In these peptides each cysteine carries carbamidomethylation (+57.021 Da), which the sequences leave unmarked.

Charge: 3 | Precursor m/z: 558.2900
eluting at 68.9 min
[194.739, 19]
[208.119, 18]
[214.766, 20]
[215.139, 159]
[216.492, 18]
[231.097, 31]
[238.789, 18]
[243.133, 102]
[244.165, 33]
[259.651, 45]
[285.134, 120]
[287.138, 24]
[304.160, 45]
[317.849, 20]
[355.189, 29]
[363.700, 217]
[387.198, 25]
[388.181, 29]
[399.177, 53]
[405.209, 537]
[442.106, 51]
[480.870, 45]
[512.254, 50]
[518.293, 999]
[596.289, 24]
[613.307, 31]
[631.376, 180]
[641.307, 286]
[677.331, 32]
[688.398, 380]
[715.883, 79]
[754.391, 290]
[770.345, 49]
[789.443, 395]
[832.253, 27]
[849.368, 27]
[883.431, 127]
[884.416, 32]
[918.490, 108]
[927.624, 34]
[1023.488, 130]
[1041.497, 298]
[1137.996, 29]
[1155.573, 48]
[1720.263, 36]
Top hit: LEFHNIETGIITER via the M+1 peak
How sure: fairly confident
Formula: C74H118N20O24
Intensity explained: 83%
Source protein: Neurexin-1 (NRXN1, Q9ULB1)
Precursor neutral mass: 1671.848 Da (M+1 peak)
Residues the ladder does not order: L1-E2, F3-N5, E13-R14
Interpreted peaks:
| m/z | ion |
|---|---|
| 215.139 | a2 |
| 231.097 | internal-ET |
| 243.133 | b2 |
| 259.651 | y4++ |
| 285.134 | internal-FH |
| 287.138 | y2-NH3 |
| 304.160 | y2 |
| 387.198 | y3-H2O |
| 388.181 | y3-NH3 |
| 399.177 | internal-FHN |
| 405.209 | y3 |
| 512.254 | b9-H2O++ |
| 518.293 | y4 |
| 613.307 | a5 |
| 631.376 | y5 |
| 641.307 | b5 |
| 688.398 | y6 |
| 754.391 | b6 |
| 789.443 | y7 |
| 883.431 | b7 |
| 918.490 | y8 |
| 1023.488 | b9-H2O |
| 1041.497 | b9 |

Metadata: Origin (species): Homo sapiens. The study characterises the protein content of microvesicles isolated from pooled human cerebrospinal fluid. Microvesicles from two CSF pools were separated by gel electrophoresis, and gel bands were analysed by high-sensitivity LC-MS/MS. Microvesicles isolated from pooled cerebrospinal fluid; proteins separated by SDS-PAGE, gel lanes cut into bands and digested; LC-MS/MS on Q Exactive instruments. Sample conditions: material: cerebrospinal fluid microvesicles. enzyme=trypsin. The peptide ions were fragmented by HCD.